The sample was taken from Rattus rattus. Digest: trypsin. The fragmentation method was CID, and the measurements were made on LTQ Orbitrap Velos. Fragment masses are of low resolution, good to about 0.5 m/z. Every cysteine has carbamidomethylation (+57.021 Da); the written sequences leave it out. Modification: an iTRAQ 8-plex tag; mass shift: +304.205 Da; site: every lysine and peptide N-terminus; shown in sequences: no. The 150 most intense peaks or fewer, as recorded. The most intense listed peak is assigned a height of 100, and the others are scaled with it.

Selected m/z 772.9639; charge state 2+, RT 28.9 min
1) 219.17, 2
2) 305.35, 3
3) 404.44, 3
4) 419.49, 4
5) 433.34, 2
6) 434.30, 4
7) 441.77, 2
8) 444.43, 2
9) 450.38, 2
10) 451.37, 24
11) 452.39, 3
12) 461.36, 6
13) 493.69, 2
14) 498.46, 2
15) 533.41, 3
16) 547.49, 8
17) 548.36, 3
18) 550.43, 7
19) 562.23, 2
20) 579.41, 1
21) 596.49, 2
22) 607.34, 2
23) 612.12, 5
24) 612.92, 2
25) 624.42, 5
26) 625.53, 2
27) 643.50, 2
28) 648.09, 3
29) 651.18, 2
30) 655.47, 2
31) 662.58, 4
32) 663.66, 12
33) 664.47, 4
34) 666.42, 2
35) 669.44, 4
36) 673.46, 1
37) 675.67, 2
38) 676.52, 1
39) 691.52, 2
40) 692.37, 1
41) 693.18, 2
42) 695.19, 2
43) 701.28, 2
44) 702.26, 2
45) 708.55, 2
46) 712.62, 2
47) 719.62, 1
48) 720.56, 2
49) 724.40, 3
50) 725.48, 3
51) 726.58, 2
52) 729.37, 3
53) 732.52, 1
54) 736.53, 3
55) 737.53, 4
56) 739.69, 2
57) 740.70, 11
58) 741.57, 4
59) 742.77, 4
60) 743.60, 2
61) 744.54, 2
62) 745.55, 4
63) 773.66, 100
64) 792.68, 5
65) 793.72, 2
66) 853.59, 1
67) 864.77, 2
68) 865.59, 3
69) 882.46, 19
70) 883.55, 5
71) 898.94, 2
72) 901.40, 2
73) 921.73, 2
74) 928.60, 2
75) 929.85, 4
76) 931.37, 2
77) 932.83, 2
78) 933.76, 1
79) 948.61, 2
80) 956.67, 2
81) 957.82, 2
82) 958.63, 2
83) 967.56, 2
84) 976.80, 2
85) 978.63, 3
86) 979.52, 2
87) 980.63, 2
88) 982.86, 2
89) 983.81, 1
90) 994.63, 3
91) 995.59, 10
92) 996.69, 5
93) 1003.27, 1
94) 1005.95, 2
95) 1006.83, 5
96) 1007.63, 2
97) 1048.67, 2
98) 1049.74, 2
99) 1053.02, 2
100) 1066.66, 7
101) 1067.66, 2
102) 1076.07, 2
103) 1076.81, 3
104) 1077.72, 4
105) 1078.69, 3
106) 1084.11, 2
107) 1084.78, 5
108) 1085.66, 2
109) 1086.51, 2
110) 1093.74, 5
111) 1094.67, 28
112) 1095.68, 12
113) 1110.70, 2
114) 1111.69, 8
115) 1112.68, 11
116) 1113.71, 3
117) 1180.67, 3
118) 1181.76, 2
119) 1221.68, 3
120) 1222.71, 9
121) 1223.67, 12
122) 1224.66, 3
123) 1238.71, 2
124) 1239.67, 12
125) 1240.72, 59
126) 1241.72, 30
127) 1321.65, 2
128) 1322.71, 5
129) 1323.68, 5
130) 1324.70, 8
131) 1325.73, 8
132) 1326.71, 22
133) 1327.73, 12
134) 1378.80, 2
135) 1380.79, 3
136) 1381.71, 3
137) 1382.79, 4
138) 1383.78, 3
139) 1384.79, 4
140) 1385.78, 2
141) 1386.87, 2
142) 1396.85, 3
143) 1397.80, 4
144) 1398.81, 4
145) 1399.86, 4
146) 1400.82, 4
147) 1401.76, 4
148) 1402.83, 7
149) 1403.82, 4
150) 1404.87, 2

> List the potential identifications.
{"RYEEIVK": "99%"}

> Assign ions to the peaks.
  451.37 y1
  550.43 y2
  663.66 y3
  792.68 y4
  1084.78 y6
  461.36 b1
  624.42 b2
  882.46 b4
  995.59 b5
  1094.67 b6
  434.30 y1-NH3
  533.41 y2-NH3
  607.34 b2-NH3
  736.53 b3-NH3
  596.49 a2
  725.48 a3
  452.39 y1 13C
  625.53 b2 13C
  664.47 y3 13C
  793.72 y4 13C
  883.55 b4 13C
  996.69 b5 13C
  1085.66 y6 13C
  1095.68 b6 13C

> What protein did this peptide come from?
Elongation factor 1-alpha 1 (Eef1a1, P62630, Rattus norvegicus), residues 166 to 172; the same sequence is also encoded elsewhere (other genes: 3).

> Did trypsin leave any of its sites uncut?
Missed cleavage count: 1; located after R1.

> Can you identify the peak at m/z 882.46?
At m/z 882.46 the ion is b4, which denotes the first 4 residues (RYEE), charge 1+.